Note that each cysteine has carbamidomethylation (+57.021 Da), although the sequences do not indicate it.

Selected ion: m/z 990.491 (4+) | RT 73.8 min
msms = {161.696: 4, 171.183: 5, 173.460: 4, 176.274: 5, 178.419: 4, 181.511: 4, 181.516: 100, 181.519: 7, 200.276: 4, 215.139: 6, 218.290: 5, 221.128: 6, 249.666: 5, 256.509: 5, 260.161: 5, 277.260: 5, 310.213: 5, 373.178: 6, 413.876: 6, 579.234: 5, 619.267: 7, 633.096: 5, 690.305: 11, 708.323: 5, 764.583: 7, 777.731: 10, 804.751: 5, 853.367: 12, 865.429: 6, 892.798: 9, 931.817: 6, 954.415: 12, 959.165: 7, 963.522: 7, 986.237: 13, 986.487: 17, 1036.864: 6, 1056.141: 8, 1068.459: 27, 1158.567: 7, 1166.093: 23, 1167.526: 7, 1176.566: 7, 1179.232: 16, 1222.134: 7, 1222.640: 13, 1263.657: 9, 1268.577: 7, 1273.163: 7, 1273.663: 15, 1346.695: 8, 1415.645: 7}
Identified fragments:
  619.267 y5
  690.305 y6 +A
  853.367 y7 +Y
  954.415 y8 +T
  1068.459 y9 +N
  1167.526 y10 +V
  1268.577 y11 +T
  1415.645 y12 +F
  708.323 y12^2+
  215.139 b2 +LT
  1222.134 b23^2+
  310.213 b3-18
  1263.657 b24-18^2+
  986.237 parent-17^4+
  986.487 parent-17^4+ iso1
  1222.640 b23^2+ iso1
Candidate: LTLSGAEPVHAALLDLHNAYQDLTFTVNTYAEEEGR - probable
Chemical formula: C175H268N46O59
Monoisotopic mass: 3957.9385 Da
Intensity explained: 32%
Bonds covered: 10 of 35
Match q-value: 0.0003
Protein match: Uncharacterized protein (CHLRE_02g086600v5, A8I8N5)
Location: 122-157
Protein's organism: Chlamydomonas reinhardtii
Precursor neutral mass: 3957.935 Da
Residues the ladder does not order: L1-T2, L3-L23, E32-R36

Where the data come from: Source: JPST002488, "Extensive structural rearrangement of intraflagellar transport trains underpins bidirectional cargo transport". Organism of origin: Chlamydomonas reinhardtii. Sample details: strain: CC-4422 (dhc1b-3, mt+); genotype: dhc1b-3 temperature-sensitive dynein-2 heavy chain mutant; material: cilia; treatment: 34 °C for 10 hours, in situ DSSO cross-linking; medium: Tris-acetate-phosphate (TAP); extract: DSSO cross-linked peptides, size exclusion chromatography fraction; fraction: SEC B2. Proteins were cut into peptides with trypsin. Data were collected on Orbitrap Eclipse.